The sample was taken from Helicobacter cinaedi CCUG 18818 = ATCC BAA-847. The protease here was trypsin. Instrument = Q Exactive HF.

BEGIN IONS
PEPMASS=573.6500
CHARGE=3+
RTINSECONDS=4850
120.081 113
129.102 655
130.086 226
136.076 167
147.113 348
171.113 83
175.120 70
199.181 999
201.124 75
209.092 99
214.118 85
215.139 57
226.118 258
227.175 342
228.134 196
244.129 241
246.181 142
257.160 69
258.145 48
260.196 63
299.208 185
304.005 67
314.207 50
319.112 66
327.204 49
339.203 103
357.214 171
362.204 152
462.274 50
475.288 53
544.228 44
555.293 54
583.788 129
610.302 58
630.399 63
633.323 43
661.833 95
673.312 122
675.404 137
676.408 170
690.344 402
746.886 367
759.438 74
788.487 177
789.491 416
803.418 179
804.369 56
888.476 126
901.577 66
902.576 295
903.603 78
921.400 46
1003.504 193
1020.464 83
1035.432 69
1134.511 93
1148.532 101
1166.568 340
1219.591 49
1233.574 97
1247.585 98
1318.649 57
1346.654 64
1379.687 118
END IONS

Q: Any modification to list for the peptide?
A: No reportable modification.

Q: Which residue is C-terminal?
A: K, that is, lysine.

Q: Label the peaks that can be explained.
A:
147.113,y1 +K
246.181,y2 +V
630.399,y5 +REV
759.438,y6 +E
888.476,y7 +E
1003.504,y8 +D
1166.568,y9 +Y
583.788,y9^2+
633.323,y10^2+ +V
661.833,y11^2+ +G
1379.687,y12 +G
690.344,y12^2+
746.886,y13^2+ +I
227.175,b2 +II
129.102,y1-H2O
130.086,y1-NH3
199.181,a2
171.113,int(IG)
214.118,int(GGV)
228.134,int(IGG)
327.204,int(IGGV)
136.076,imm(Y)

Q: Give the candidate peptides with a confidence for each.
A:
#1 IIIGGVYDEEREVVK [near certain, 99%]
Likely interfering peptide: DKILSLLSQK (2+), giving b2 244.129, b3 357.214, y3 362.204, y4 475.288, y6 675.404, y7 788.487, y8 901.577